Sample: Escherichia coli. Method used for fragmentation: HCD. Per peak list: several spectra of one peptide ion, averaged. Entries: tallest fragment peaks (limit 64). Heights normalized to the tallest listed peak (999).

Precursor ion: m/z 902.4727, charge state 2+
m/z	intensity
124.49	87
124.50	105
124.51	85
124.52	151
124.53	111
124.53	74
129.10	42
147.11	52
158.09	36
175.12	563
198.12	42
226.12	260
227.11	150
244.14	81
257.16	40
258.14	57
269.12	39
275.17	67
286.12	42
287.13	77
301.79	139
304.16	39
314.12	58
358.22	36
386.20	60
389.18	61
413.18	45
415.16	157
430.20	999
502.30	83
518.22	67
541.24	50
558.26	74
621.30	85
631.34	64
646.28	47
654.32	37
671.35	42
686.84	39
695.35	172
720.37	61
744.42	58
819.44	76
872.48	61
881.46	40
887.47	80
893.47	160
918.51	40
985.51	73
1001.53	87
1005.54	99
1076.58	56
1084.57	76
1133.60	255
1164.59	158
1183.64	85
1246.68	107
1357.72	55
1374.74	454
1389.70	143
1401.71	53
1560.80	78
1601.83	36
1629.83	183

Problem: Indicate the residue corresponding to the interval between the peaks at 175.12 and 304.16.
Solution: The observed gap, 129.04, agrees with the residue mass of glutamate (E), 129.04.

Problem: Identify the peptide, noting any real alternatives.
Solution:
1. SRADQLGASVVVSMVER - 99%

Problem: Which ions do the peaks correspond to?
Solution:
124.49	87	?
124.50	105	?
124.51	85	?
124.52	151	?
124.53	111	?
124.53	74	?
129.10	42	?
147.11	52	?
158.09	36	y1-17
175.12	563	y1
198.12	42	?
226.12	260	?
227.11	150	b2-17
244.14	81	b2
257.16	40	?
258.14	57	internal ASV
269.12	39	?
275.17	67	?
286.12	42	?
287.13	77	y2-17
301.79	139	?
304.16	39	y2
314.12	58	?
358.22	36	?
386.20	60	y3-17
389.18	61	?
413.18	45	b4-17
415.16	157	?
430.20	999	b4
502.30	83	?
518.22	67	?
541.24	50	b5-17
558.26	74	b5
621.30	85	y5
631.34	64	?
646.28	47	?
654.32	37	b6-17
671.35	42	b6
686.84	39	?
695.35	172	?
720.37	61	y6
744.42	58	?
819.44	76	y7
872.48	61	?
881.46	40	?
887.47	80	?
893.47	160	p-18(2+)
918.51	40	y8
985.51	73	b10
1001.53	87	?
1005.54	99	y9
1076.58	56	y10
1084.57	76	b11
1133.60	255	y11
1164.59	158	?
1183.64	85	b12
1246.68	107	y12
1357.72	55	y13-17
1374.74	454	y13
1389.70	143	?
1401.71	53	b14
1560.80	78	y15
1601.83	36	a16
1629.83	183	b16

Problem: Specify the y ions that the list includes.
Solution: y1, y2, y5, y6, y7, y8, y9, y10, y11, y12, y13 and y15.

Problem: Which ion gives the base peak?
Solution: You are looking at b4 at m/z 430.20, which corresponds to the first 4 residues (SRAD), charge 1+.

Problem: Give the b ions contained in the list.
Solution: b2, b4, b5, b6, b10, b11, b12, b14 and b16.

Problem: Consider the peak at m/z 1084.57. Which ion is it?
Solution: The signal at m/z 1084.57 is annotated b11: the first 11 residues (SRADQLGASVV), charge 1+.